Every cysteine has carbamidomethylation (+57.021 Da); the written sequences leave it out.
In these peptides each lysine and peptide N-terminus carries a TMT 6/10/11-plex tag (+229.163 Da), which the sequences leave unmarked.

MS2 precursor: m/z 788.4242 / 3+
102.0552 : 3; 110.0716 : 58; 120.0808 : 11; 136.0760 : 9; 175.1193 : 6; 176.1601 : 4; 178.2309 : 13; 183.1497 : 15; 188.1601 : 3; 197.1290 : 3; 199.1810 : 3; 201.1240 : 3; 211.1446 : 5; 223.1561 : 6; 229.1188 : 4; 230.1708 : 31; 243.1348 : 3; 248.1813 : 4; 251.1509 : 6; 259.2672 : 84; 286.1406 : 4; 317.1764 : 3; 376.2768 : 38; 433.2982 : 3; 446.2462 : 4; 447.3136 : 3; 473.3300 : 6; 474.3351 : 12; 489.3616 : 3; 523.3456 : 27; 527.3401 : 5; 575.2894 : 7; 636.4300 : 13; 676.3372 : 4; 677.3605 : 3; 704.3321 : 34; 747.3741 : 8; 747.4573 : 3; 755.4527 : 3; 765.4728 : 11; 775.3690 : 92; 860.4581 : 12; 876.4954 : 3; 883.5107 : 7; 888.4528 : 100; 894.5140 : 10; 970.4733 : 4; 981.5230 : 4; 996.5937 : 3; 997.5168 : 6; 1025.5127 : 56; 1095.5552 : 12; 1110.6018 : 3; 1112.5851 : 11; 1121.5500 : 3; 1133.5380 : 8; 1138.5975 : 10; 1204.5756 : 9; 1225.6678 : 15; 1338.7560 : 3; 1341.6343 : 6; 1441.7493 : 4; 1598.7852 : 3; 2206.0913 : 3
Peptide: SEEEAIHLLW[+31.9898]EEIFK, probability 0.90
Modified residues: dioxidation on W10; Calculated mass: 2362.2462 Da; Precursor error: +1.9 ppm; Explained intensity: 70%; Bonds covered: 13 of 14; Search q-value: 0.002; From protein: Aminopeptidase AmpS (ampS, P39762); Measured neutral mass: 2362.251 Da
Peak labels:
102.0552 : 3 = imm(E); 110.0716 : 58 = imm(H); 120.0808 : 11 = imm(F); 136.0760 : 9 = ?; 175.1193 : 6 = ?; 176.1601 : 4 = ?; 178.2309 : 13 = ?; 183.1497 : 15 = ?; 188.1601 : 3 = ?; 197.1290 : 3 = ?; 199.1810 : 3 = ?; 201.1240 : 3 = ?; 211.1446 : 5 = ?; 223.1561 : 6 = internal IH-28; 229.1188 : 4 = ?; 230.1708 : 31 = intact tag; 243.1348 : 3 = internal EI; 248.1813 : 4 = ?; 251.1509 : 6 = internal IH; 259.2672 : 84 = ?; 286.1406 : 4 = ?; 317.1764 : 3 = ?; 376.2768 : 38 = y1; 433.2982 : 3 = ?; 446.2462 : 4 = b2; 447.3136 : 3 = ?; 473.3300 : 6 = ?; 474.3351 : 12 = ?; 489.3616 : 3 = ?; 523.3456 : 27 = y2; 527.3401 : 5 = ?; 575.2894 : 7 = b3; 636.4300 : 13 = y3; 676.3372 : 4 = a4; 677.3605 : 3 = ?; 704.3321 : 34 = b4; 747.3741 : 8 = a5; 747.4573 : 3 = y4-18; 755.4527 : 3 = ?; 765.4728 : 11 = y4; 775.3690 : 92 = b5; 860.4581 : 12 = a6; 876.4954 : 3 = ?; 883.5107 : 7 = ?; 888.4528 : 100 = b6; 894.5140 : 10 = y5; 970.4733 : 4 = ?; 981.5230 : 4 = ?; 996.5937 : 3 = ?; 997.5168 : 6 = a7; 1025.5127 : 56 = b7; 1095.5552 : 12 = y6-17; 1110.6018 : 3 = a8; 1112.5851 : 11 = y6; 1121.5500 : 3 = ?; 1133.5380 : 8 = ?; 1138.5975 : 10 = b8; 1204.5756 : 9 = ?; 1225.6678 : 15 = y7; 1338.7560 : 3 = y8; 1341.6343 : 6 = ?; 1441.7493 : 4 = ?; 1598.7852 : 3 = b11; 2206.0913 : 3 = ?

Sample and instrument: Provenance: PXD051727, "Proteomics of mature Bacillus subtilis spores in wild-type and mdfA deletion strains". Taxonomy: Bacillus subtilis PY79. Conditions of this sample: strain: PY79; material: mature spores; extract: high pH reversed-phase peptide fraction; fraction: 3. Digestion enzyme: trypsin. Spectra from Orbitrap Fusion.